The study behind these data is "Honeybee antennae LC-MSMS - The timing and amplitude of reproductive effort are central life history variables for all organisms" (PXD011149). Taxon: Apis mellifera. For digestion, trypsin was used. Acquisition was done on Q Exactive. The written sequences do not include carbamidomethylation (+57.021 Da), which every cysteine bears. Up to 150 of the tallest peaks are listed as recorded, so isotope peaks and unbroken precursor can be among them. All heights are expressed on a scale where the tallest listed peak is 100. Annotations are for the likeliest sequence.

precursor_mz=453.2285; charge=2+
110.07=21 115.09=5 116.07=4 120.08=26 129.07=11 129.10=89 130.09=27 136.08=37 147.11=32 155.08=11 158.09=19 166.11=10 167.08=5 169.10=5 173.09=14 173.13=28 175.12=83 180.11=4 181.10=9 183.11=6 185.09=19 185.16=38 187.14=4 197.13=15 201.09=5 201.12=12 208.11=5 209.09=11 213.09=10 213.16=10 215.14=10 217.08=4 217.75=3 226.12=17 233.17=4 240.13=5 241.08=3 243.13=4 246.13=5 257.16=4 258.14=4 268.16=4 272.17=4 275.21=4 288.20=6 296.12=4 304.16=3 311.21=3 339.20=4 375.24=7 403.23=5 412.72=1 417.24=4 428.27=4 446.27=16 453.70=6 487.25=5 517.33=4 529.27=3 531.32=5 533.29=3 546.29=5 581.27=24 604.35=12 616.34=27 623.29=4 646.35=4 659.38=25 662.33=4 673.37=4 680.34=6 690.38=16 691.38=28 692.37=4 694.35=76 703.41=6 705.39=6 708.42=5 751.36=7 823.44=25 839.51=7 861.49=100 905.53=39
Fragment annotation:
175.12  y1 +R
288.20  y2 +L
375.24  y3 +S
446.27  y4 +A
680.34  y6 +SM(+15.99)
226.12  b2 +QP
158.09  y1-NH3
662.33  y6-H2O
208.11  b2-H2O
209.09  b2-NH3
296.12  b3-NH3
Suggested sequence: QPSM(+15.99)ASLR [0.99]
Modified residues: oxidation on M4 | Formula: C36H64N12O13S | Calculated mass: 904.4437 Da | Error: -1.3 ppm | Explained intensity: 15% | Backbone bonds with an ion: 5 of 7 | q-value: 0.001 | Protein match: Uncharacterized protein LOC552608 isoform X1 (552608, A0A7M7GRT6) | Location: 275-282 | Protein's organism: Apis mellifera | Observed mass: 904.442 Da | Order taken from the database: Q1-P2, S3-M4